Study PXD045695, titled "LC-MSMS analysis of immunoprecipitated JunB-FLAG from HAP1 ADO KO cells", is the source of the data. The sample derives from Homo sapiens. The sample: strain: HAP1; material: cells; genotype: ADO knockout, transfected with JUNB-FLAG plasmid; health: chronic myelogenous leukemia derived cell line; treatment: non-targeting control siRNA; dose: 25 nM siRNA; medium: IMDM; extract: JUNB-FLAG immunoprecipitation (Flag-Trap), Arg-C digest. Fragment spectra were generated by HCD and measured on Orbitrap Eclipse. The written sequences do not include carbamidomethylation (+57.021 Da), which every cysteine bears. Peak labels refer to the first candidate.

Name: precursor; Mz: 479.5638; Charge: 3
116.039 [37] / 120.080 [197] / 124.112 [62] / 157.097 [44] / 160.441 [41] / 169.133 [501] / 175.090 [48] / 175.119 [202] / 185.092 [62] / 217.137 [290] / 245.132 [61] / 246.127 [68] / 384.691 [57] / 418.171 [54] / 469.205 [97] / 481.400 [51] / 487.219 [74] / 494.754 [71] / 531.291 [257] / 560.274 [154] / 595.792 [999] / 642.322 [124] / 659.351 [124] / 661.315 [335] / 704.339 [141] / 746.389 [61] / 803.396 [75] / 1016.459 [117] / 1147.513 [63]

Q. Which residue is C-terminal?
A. R (arginine).

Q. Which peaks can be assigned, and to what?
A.
ion	m/z
immonium F	120.080
a2	157.097
y1	175.119
b2	185.092
b6-H2O	469.205
b6	487.219
y4	531.291
y5-NH3	642.322
y5	659.351
y6	746.389
y7	803.396

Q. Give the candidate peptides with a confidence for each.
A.
* SPSGSAFGSQENLR, probability 99%

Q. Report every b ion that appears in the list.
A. b2 and b6.

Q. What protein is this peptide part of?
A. Dedicator of cytokinesis protein 7 (DOCK7, Q96N67), residues 1430 to 1443.

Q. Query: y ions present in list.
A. y1, y4, y5, y6 and y7.